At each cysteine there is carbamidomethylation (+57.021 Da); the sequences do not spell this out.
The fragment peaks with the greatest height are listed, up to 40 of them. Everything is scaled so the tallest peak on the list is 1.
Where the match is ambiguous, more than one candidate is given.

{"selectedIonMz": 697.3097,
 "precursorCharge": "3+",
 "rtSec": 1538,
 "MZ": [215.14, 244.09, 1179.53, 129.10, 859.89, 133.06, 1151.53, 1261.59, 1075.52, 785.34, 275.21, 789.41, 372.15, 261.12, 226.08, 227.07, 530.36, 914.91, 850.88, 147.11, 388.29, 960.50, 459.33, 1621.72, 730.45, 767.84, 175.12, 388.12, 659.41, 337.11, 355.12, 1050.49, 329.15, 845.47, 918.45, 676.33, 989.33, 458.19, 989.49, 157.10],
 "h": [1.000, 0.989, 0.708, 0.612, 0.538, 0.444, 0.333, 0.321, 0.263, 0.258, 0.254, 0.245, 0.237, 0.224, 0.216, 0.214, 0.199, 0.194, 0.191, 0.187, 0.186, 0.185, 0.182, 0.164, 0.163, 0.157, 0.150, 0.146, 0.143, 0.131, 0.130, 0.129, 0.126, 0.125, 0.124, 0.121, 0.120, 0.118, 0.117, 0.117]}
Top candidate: DQQPSGSEGEDDDAEAALKK
Confidence: high, 99%
Other candidates: none close
Modifications: none
Theoretical neutral mass: 2088.9084 Da
Explained intensity: 58%
Protein match: THUMP domain-containing protein 1 (THUMPD1, Q9NXG2)
Protein positions: 82-101
Taxon: Homo sapiens
Residues whose order the peaks leave open: D1-Q2, G6-E8, G9-E10
Ions assigned: 129.10 [y1-H2O] | 147.11 [y1] | 226.08 [b2-H2O] | 227.07 [b2-NH3] | 244.09 [b2] | 275.21 [y2] | 329.15 [int PSGS] | 355.12 [b3-NH3] | 372.15 [b3] | 388.29 [y3] | 458.19 [int PSGSE] | 459.33 [y4] | 530.36 [y5] | 659.41 [y6] | 730.45 [y7] | 767.84 [y15(2+)] | 845.47 [y8] | 850.88 [y17-H2O(2+)] | 859.89 [y17(2+)] | 914.91 [y18-H2O(2+)] | 960.50 [y9] | 1075.52 [y10] | 1261.59 [y12] | 1621.72 [y16]

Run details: Species sampled: Homo sapiens. Sample details: clinical group: histologically normal; time: adult; material: CD4+ T cells; extract: basic reversed-phase peptide fractionation; method: basic reversed-phase fractionation, LTQ Orbitrap Elite; fraction: 13. The protease used was trypsin. Fragmentation method: HCD.